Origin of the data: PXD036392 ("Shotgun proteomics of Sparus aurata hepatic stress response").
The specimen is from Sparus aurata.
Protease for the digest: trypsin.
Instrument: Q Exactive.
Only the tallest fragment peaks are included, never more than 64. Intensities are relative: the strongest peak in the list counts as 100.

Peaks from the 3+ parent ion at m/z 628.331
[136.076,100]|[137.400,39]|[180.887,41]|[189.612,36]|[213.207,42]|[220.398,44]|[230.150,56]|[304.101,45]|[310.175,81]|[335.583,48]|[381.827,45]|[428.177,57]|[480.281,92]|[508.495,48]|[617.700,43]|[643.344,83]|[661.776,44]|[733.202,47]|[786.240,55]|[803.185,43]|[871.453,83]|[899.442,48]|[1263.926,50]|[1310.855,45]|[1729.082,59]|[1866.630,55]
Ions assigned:
* 310.18 = y2 +YK
* 480.28 = y4 +GL
* 643.34 = y5 +Y
* 871.45 = y7 +DL
* 230.15 = b2 +TK
* 899.44 = b8
* 428.18 = internal PSDQ
* 136.08 = immonium Y
Call: TKPSDQELLDLYGLYK (confidence 0.90)
Calculated mass: 1881.9724 Da
Share of listed intensity explained: 42%
Cleavages seen: 6 of 15
Protein's organism: Sparus aurata
Observed mass: 1881.971 Da